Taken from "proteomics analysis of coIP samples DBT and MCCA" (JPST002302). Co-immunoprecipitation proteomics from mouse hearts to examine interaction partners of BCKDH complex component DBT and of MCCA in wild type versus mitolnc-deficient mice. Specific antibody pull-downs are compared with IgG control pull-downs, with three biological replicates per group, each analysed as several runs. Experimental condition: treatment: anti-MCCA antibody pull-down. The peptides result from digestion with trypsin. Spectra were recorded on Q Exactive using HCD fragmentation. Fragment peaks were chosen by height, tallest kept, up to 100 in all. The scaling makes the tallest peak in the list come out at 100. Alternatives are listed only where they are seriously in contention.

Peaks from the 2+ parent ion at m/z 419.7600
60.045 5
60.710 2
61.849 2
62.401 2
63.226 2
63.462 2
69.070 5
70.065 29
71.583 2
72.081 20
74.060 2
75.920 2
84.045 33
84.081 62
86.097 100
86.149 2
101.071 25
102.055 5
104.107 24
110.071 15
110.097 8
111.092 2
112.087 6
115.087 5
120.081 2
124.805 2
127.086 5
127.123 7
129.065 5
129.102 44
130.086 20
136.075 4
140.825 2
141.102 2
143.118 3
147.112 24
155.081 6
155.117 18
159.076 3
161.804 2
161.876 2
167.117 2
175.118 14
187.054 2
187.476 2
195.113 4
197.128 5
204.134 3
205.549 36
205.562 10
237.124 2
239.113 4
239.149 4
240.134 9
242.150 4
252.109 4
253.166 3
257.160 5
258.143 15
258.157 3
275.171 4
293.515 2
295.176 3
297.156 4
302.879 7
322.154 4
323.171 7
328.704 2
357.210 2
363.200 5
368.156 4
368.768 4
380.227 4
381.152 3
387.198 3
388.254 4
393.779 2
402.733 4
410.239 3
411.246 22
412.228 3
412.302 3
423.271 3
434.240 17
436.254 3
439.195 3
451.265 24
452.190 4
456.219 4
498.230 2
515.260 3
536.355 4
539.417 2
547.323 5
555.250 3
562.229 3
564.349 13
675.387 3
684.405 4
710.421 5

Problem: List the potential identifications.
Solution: [+26.0157]-KGPAAIQK - very likely, 90%

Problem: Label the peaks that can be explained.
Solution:
  147.11 y1
  275.17 y2
  388.25 y3
  684.41 y7
  155.12 b1
  380.23 b4
  451.27 b5
  564.35 b6
  129.10 y1-H2O
  130.09 y1-NH3
  257.16 y2-H2O
  258.14 y2-NH3
  195.11 b2-NH3
  363.20 b4-NH3
  434.24 b5-NH3
  547.32 b6-NH3
  675.39 b7-NH3
  127.12 a1
  423.27 a5
  536.36 a6
  411.25 precursor-NH3^2
  240.13 internal PAA
  297.16 internal GPAA
  70.07 immonium P
  84.05 immonium Q-NH3
  84.08 immonium K-NH3
  86.10 immonium L/I
  101.07 immonium Q

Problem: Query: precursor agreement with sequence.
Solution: Against the calculated m/z of 419.7609, the error is -2.1 ppm.